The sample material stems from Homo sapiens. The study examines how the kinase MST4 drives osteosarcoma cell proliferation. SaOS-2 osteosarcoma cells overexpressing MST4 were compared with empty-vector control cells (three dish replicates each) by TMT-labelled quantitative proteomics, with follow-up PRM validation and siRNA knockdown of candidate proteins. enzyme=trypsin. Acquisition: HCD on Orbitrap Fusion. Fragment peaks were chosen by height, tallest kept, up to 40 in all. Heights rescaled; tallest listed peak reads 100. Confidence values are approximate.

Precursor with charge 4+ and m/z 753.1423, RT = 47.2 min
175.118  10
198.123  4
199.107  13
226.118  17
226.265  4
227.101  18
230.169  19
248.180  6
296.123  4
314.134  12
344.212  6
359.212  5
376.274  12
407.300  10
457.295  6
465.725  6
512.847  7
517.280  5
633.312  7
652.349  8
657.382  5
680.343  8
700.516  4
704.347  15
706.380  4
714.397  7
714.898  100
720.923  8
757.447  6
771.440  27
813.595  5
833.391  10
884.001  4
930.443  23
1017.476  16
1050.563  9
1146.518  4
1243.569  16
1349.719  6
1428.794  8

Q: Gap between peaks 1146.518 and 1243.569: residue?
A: They sit 97.051 apart, and that matches proline (P) (residue mass 97.053).

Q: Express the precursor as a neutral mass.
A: Evaluating 4 × (m/z − 1.00728) gives 3008.540 Da.

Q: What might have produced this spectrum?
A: (tmt)-LK(tmt)LPNC(cam)EDLPQPESPEAANC(cam)IR
Certainty: 0.99

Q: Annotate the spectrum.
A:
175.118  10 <y1>
198.123  4 <internal PQ-CO>
199.107  13 <internal PE-CO>
226.118  17 <internal PQ>
226.265  4 <?>
227.101  18 <internal PE>
230.169  19 <intact tag>
248.180  6 <?>
296.123  4 <internal PES-H2O>
314.134  12 <internal PES>
344.212  6 <?>
359.212  5 <?>
376.274  12 <?>
407.300  10 <b3 2+>
457.295  6 <?>
465.725  6 <y8 2+>
512.847  7 <b5 2+>
517.280  5 <?>
633.312  7 <y5>
652.349  8 <?>
657.382  5 <b7 2+>
680.343  8 <?>
700.516  4 <b2>
704.347  15 <y6>
706.380  4 <b8-NH3 2+>
714.397  7 <?>
714.898  100 <b8 2+>
720.923  8 <?>
757.447  6 <?>
771.440  27 <b9 2+>
813.595  5 <b3>
833.391  10 <y7>
884.001  4 <b11 2+>
930.443  23 <y8>
1017.476  16 <y9>
1050.563  9 <?>
1146.518  4 <y10>
1243.569  16 <y11>
1349.719  6 <?>
1428.794  8 <b8>

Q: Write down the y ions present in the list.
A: y1, y5, y6, y7, y8, y9, y10 and y11.

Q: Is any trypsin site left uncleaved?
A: 1 missed, following K2.